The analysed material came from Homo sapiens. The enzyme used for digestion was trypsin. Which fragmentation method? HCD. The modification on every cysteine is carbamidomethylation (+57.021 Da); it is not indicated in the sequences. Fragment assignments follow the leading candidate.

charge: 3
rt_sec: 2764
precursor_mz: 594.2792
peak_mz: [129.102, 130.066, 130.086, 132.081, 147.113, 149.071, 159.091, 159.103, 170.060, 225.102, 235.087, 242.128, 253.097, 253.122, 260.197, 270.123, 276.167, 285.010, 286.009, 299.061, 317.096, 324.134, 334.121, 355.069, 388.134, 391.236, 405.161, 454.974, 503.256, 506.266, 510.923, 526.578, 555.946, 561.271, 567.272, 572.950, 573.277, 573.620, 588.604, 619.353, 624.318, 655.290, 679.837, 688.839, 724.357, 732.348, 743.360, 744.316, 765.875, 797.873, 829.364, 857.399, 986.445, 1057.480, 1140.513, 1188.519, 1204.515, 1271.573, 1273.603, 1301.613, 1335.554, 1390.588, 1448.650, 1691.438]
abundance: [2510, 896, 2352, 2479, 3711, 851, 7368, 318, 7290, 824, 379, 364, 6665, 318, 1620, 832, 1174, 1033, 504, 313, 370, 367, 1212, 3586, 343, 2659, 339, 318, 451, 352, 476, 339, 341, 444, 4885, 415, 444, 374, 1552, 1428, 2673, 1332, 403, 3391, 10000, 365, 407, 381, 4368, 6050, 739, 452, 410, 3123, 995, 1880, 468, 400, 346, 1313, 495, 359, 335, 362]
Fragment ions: [(129.102, "y1-H2O"), (130.086, "y1-NH3"), (147.113, "y1"), (159.091, "imm(W)"), (260.197, "y2"), (270.123, "b2-CH4SO"), (334.121, "b2"), (391.236, "y3"), (405.161, "b3"), (503.256, "y8++"), (506.266, "y4"), (572.950, "parent-CH4SO+++"), (588.604, "parent-NH3+++"), (619.353, "y5"), (624.318, "y10++"), (679.837, "y11-H2O++"), (688.839, "y11++"), (724.357, "y12++"), (765.875, "y13-CH4SO++"), (797.873, "y13++"), (1390.588, "b11")]
Possible sequences:
* WM[+15.9949]AEIERDDIDMLK (99%)
Modifications: oxidation on M2
Elemental formula: C76H121N19O26S2
Explained intensity: 52%
Bond coverage: 10 of 13
Protein match: Protein lin-52 homolog (LIN52, Q52LA3)
Position in protein: 57-70
Organism: Homo sapiens